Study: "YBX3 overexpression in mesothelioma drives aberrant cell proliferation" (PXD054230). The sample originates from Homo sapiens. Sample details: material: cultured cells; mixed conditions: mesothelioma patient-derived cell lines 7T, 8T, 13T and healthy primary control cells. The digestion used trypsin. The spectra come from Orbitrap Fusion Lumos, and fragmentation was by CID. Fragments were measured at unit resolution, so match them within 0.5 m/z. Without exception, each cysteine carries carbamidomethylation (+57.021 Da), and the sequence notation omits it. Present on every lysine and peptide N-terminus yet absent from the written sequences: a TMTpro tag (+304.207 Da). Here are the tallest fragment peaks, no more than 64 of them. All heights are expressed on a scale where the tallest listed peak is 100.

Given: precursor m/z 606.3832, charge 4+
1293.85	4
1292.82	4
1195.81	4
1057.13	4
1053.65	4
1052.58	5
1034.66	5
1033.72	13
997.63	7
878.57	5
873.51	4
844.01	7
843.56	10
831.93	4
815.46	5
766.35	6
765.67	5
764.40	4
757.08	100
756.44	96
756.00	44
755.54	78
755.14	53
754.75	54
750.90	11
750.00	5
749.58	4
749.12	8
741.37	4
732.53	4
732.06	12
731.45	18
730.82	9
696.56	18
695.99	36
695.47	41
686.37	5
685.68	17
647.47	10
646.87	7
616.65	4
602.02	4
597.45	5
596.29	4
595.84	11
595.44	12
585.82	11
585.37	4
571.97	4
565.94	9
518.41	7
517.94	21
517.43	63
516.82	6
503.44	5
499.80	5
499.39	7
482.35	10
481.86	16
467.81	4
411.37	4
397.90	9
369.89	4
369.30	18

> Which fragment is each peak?
369.30 (y3 +PPR); 997.63 (y6 +PVK); 499.39 (y6++); 1195.81 (y8 +PT); 1292.82 (y9 +P); 646.87 (y9++); 695.47 (y10++ +P); 731.45 (y11++ +A); 843.56 (y14++ +GPA); 397.90 (b2++ +KG); 1033.72 (b5 +PAA); 517.43 (b5++); 565.94 (b6++ +P); 685.68 (b12+++); 873.51 (b3-H2O); 481.86 (b4++ or y11-H2O+++); 1034.66 (b5 13C)

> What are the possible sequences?
KGPAAPPPTPVKPPR (high, 99%)

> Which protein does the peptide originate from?
Caveolae-associated protein 3 (CAVIN3, Q969G5), residues 197 to 211.

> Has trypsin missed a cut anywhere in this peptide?
Total missed: 1 (after K1).

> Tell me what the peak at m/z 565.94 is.
m/z 565.94 is due to b6++, that is, the first 6 residues (KGPAAP), charge 2+.

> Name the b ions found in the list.
b2, b5, b6 and b12.